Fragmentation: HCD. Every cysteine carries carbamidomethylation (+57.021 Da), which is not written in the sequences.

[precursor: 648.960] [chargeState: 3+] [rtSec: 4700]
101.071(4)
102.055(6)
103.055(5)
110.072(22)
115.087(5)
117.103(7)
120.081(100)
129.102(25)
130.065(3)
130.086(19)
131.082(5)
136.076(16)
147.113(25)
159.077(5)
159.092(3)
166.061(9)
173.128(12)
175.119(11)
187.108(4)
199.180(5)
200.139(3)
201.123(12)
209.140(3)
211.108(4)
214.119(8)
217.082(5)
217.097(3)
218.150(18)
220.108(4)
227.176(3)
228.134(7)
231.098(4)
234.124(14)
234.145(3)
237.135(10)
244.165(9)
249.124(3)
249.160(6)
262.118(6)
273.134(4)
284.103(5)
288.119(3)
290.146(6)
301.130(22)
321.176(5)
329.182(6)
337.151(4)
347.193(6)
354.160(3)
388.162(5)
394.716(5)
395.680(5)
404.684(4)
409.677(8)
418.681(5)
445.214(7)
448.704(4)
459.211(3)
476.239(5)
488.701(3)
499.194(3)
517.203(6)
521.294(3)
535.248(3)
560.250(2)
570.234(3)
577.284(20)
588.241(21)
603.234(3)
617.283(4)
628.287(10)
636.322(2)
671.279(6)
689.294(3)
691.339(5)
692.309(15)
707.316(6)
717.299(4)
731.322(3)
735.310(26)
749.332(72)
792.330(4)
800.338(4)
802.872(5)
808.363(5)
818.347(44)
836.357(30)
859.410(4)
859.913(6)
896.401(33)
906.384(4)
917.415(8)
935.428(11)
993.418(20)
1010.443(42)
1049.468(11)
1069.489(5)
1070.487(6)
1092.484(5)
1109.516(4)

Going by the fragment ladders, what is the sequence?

Since the precursor at m/z 648.960 has charge 3+, its neutral mass is 1943.858 Da.

The y series is read from the C-terminus and starts from water plus a proton (19.018):
y1 147.113: +128.095 = K
y2 218.150: +71.037 = A
y3 347.193: +129.043 = E
y4 476.239: +129.046 = E
y5 577.284: +101.045 = T
y6 692.309: +115.025 = D
y7 749.332: +57.023 = G
y8 896.401: +147.069 = F
y9 1010.443: +114.042 = N
y10 1109.516: +99.073 = V
The whole peptide (MH+) lies 835.35 above the last y ion, matching a gap (residues unknown)

For the b series, read from the N-terminus and start from a proton (1.007):
b2 301.130: +300.123 = a gap that could be H + Y, or N + W
b3 388.162: +87.032 = S
b4 517.203: +129.041 = E
b5 588.241: +71.038 = A
b6 735.310: +147.069 = F
b7 836.357: +101.047 = T
b8 935.428: +99.071 = V
b9 1049.468: +114.040 = N

These singly charged ions give only part of the sequence: [gap 300.123]SEAFTVNFGDTEEAK.

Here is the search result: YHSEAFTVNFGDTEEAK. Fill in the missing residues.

- YH: calculated 300.122, observed 300.123
Peptide mass: 1943.854 Da (calculated).

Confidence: almost certain, 99%
What each peak is: 147.113 y1 +K | 218.150 y2 +A | 347.193 y3 +E | 476.239 y4 +E | 577.284 y5 +T | 692.309 y6 +D | 749.332 y7 +G | 896.401 y8 +F | 448.704 y8^2 | 1010.443 y9 +N | 1109.516 y10 +V | 301.130 b2 +YH | 388.162 b3 +S | 517.203 b4 +E | 588.241 b5 +A | 735.310 b6 +F | 836.357 b7 +T | 418.681 b7^2 | 935.428 b8 +V | 1049.468 b9 +N | 129.102 y1-H2O | 130.086 y1-NH3 | 200.139 y2-H2O | 201.123 y2-NH3 | 329.182 y3-H2O | 459.211 y4-NH3 | 731.322 y7-H2O | 993.418 y9-NH3 | 1092.484 y10-NH3 | 499.194 b4-H2O | 570.234 b5-H2O | 717.299 b6-H2O | 818.347 b7-H2O | 409.677 b7-H2O^2 | 917.415 b8-H2O | 273.134 a2 | 560.250 a5 | 707.316 a6 | 808.363 a7 | 214.119 int VN | 217.082 int SE | 231.098 int TE | 234.124 int NF-CO | 249.124 int FT | 262.118 int NF | 288.119 int SEA | 102.055 imm E | 110.072 imm H | 120.081 imm F | 136.076 imm Y